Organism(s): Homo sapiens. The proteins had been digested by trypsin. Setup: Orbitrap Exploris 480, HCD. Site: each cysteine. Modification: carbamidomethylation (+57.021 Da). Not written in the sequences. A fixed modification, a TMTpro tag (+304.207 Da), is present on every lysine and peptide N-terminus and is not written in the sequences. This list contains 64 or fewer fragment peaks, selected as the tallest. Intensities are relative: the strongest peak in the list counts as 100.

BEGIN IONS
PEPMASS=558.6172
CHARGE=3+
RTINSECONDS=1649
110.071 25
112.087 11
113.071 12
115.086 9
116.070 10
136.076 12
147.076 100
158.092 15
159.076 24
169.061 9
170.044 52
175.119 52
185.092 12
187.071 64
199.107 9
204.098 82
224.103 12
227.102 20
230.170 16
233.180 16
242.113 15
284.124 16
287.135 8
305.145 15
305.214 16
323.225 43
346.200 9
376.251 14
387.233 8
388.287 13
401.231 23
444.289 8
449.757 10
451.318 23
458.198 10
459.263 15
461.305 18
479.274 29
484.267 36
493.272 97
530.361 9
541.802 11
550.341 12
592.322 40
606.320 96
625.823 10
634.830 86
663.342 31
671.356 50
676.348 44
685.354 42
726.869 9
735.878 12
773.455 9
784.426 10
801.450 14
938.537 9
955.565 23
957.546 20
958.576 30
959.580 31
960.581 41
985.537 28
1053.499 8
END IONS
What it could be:
1. RPGGEPSPEGTTGQ	99%
Mods: only the fixed ones; Elemental formula: C63[13C]7H113N19[15N]2O26; Calculated mass: 1672.8341 Da; Share of listed intensity explained: 56%; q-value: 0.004; From protein: Fibronectin (FN1, P02751); Residues: 2426-2439; Precursor neutral mass: 1672.830 Da; Residues the ladder does not order: R1-E5
Peak annotations:
  147.076 y1
  204.098 y2
  305.145 y3
  801.450 b5
  401.231 b5^2
  449.757 b6^2
  985.537 b7
  493.272 b7^2
  541.802 b8^2
  606.320 b9^2
  634.830 b10^2
  685.354 b11^2
  735.878 b12^2
  187.071 y2-NH3
  287.135 y3-H2O
  784.426 b5-NH3
  484.267 b7-H2O^2
  625.823 b10-H2O^2
  676.348 b11-H2O^2
  726.869 b12-H2O^2
  773.455 a5
  957.546 a7
  159.076 internal GT
  185.092 internal PS
  199.107 internal EP-CO
  227.102 internal EP
  284.124 internal GEP
  112.087 imm. R-NH3
  305.214 cleaved tag